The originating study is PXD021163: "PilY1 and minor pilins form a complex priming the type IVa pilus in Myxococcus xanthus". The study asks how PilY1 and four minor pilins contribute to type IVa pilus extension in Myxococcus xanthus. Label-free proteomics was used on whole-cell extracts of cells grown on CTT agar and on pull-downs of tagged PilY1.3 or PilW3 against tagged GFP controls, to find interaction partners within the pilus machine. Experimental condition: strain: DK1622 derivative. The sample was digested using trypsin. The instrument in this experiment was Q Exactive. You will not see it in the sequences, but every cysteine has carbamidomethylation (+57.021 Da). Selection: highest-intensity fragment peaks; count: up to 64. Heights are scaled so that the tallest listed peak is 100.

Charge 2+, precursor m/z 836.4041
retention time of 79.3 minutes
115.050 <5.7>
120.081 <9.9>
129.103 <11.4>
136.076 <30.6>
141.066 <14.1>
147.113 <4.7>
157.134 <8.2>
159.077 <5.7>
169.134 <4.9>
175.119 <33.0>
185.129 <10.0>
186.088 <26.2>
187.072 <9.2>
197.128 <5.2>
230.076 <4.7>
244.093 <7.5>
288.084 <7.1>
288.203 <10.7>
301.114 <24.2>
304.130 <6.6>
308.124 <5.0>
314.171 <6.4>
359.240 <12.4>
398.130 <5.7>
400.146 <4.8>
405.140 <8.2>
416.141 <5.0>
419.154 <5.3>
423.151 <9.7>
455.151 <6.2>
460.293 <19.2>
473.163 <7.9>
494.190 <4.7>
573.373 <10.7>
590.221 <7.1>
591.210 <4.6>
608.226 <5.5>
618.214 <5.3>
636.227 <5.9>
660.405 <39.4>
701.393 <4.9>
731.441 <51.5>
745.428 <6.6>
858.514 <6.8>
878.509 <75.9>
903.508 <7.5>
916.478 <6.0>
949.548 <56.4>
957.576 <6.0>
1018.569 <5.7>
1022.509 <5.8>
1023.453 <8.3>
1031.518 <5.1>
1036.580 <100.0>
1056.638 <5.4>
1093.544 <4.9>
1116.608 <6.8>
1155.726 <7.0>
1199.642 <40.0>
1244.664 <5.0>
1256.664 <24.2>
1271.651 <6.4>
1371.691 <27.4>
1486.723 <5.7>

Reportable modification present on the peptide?
No modifications to list.

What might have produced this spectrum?
GGADDGYSAFASLTAIR
Probability: 0.99
Could also be: nothing close

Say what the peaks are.
y1 (175.119) | y2 (288.203) | y3 (359.240) | y4 (460.293) | y5 (573.373) | y6 (660.405) | y7 (731.441) | y8 (878.509) | y9 (949.548) | y10 (1036.580) | y11 (1199.642) | y12 (1256.664) | y13 (1371.691) | y14 (1486.723) | b2 (115.050) | b3 (186.088) | b4 (301.114) | b5 (416.141) | b6 (473.163) | b7 (636.227) | y10-H2O (1018.569) | b5-H2O (398.130) | b6-H2O (455.151) | b7-H2O (618.214) | int SA-H2O (141.066) | int AI-CO (157.134) | int SA (159.077) | int AI (185.129) | int AD (187.072) | int GAD (244.093) | int DDG (288.084) | int GYS (308.124) | int DGYS (423.151) | immonium F (120.081) | immonium Y (136.076)